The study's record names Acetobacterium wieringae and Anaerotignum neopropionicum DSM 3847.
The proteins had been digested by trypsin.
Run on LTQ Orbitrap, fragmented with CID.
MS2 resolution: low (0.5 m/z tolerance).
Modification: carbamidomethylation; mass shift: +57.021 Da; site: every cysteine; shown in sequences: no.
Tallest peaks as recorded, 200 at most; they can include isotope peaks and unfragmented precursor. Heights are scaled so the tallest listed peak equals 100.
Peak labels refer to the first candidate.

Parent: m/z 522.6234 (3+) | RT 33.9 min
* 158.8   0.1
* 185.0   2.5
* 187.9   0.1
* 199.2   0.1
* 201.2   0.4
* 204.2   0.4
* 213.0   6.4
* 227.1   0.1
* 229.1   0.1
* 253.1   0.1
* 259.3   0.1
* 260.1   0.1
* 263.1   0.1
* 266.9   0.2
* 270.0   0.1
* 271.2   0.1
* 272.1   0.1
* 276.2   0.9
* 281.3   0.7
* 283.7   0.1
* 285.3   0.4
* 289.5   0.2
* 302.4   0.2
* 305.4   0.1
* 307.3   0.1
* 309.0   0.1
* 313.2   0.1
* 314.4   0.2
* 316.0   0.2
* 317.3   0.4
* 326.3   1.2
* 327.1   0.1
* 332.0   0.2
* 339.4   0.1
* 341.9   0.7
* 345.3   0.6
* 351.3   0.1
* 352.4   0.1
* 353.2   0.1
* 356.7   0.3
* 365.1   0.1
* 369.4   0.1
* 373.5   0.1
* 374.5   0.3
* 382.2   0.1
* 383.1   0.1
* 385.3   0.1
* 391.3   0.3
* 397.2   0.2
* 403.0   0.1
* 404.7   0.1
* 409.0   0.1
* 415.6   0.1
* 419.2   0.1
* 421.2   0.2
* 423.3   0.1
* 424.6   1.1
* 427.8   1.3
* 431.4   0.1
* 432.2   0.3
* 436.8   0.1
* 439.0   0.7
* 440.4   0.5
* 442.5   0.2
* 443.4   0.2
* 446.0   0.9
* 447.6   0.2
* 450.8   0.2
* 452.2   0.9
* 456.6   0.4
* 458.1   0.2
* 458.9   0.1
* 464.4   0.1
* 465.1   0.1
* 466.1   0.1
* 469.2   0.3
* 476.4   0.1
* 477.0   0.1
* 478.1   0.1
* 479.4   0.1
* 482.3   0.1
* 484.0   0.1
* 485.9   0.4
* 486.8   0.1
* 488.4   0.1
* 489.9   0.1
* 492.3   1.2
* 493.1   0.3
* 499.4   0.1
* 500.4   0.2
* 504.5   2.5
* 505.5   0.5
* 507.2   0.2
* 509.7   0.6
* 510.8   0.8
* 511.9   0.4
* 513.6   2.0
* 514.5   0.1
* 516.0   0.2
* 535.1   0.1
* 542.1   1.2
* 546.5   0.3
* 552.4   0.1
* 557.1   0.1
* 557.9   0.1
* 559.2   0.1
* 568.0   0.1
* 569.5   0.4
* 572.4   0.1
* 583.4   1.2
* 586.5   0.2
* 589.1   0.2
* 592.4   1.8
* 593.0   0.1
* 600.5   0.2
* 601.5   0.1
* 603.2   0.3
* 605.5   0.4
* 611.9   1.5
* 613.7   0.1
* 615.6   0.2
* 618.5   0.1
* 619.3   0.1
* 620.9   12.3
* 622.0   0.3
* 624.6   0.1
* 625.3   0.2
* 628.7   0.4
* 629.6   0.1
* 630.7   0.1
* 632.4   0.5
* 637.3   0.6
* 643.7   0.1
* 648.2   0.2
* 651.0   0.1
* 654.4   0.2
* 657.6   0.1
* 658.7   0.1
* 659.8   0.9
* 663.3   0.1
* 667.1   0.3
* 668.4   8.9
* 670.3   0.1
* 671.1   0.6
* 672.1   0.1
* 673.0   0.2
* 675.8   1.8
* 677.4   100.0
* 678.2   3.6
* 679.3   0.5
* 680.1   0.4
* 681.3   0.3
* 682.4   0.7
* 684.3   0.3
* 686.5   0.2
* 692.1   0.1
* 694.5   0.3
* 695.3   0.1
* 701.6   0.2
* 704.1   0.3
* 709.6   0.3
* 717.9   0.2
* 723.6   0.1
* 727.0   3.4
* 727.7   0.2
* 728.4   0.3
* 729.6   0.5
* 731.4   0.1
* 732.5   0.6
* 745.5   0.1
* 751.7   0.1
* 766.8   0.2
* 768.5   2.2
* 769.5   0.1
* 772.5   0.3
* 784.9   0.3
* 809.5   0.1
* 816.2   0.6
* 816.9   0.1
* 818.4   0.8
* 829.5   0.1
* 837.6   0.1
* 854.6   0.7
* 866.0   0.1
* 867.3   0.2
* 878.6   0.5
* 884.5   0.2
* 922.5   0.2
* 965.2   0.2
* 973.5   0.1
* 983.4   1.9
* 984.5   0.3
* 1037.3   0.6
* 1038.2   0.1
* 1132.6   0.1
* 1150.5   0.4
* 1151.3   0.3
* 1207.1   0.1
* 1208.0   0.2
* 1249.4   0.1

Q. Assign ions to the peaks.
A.
* 185.0 = a2
* 213.0 = b2
* 620.9 = y12^2
* 668.4 = y13-H2O^2
* 677.4 = y13^2
* 727.0 = y14^2

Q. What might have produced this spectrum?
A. IVLGTVEGDIHDIGK
Estimated probability: 99%
Other possibilities: n/a

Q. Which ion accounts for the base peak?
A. The m/z 677.4 peak is y13^2, meaning the last 13 residues (LGTVEGDIHDIGK), charge 2+.